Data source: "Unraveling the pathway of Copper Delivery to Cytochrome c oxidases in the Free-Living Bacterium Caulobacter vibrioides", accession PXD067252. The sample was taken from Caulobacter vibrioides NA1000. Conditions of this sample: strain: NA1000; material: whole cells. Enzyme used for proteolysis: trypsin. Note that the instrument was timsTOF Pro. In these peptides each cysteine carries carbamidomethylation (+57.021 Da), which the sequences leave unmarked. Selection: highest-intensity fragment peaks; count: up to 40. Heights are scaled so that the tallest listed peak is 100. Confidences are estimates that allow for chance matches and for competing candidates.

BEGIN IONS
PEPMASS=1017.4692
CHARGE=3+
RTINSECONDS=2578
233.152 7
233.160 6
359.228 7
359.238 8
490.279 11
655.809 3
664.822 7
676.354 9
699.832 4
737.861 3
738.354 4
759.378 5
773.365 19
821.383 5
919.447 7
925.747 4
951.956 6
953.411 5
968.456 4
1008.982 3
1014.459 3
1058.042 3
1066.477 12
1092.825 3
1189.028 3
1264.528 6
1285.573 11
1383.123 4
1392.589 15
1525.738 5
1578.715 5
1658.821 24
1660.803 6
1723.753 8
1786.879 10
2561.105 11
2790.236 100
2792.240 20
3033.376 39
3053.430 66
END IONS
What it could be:
#1 FLPDSDRPNEGVFALQDDDDQWMALR [0.90]
Modifications: none | Molecular formula: C133H196N36O45S | Mass error: -0.6 ppm | Share of listed intensity explained: 54% | Protein: Histidine--tRNA ligase (hisS, Q9A2P3) | Precursor neutral mass: 3049.386 Da
Ion assignments: 233.160 is a2, 359.238 is y3, 490.279 is y4, 655.809 is b12-NH3^2, 676.354 is y5, 737.861 is b13^2, 773.365 is b14^2, 821.383 is b15-NH3^2, 919.447 is y7, 1008.982 is b18^2, 1066.477 is b19^2, 1264.528 is y10, 1392.589 is y11, 1658.821 is b15, 1723.753 is y14, 1786.879 is b16, 2561.105 is b22, 2790.236 is y24